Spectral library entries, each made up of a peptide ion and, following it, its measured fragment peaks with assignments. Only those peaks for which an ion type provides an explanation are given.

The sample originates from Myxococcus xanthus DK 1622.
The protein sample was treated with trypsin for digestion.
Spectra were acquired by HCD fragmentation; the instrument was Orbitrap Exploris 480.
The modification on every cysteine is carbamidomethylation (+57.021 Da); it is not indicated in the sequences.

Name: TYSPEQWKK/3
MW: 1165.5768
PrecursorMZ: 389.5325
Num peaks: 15
251.1020 11 internal-YS
265.1177 13 b2
275.2078 9 y2
355.1614 9 internal-PEQ
399.7125 11 y6-NH3++
408.2249 100 y6++
442.7344 10 y7-H2O++
451.7404 72 y7++
461.2893 7 y3
533.2735 9 y8++
572.3220 8 y4-NH3
589.3450 12 y4
700.3802 7 y5-H2O
718.3893 25 y5
815.4413 27 y6
P(correct): 99%

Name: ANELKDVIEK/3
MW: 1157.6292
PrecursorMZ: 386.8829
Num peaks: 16
258.1445 84 y2-H2O
276.1569 79 y2
357.7071 19 y6-NH3++
366.2163 23 y6++
389.2411 64 y3
422.7602 30 y7++
478.2767 100 y8-H2O++
487.2747 20 y8++
488.3164 64 y4
535.7917 74 y9-NH3++
544.3040 70 y9++
603.3333 61 y5
654.3165 36 b6-NH3
731.4279 40 y6
753.3813 17 b7-NH3
844.5167 31 y7
P(correct): 99%

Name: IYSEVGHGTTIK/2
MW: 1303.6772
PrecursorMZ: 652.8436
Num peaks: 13
277.1555 27 b2
364.1844 13 b3
514.7719 39 y10++
519.3107 18 y5
596.3077 41 y11++
643.8372 22 parent-H2O++
644.3409 25 parent-NH3++
713.3970 51 y7
812.4604 34 y8
941.5024 20 y9
1010.5285 12 y10-H2O
1028.5374 100 y10
1191.6045 15 y11
P(correct): 99%

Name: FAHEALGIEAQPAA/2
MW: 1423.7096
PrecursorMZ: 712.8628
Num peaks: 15
258.1449 100 y3
356.1704 4 b3
484.7463 9 b9++
485.2174 6 b4
520.2672 4 b10++
556.2513 12 b5
669.3352 17 b6
703.8555 4 parent-H2O++
726.3568 21 b7
811.4447 5 a8
839.4410 27 b8
968.4885 24 b9
1039.5206 20 b10
1139.5850 5 a11
1167.5792 42 b11
P(correct): 99%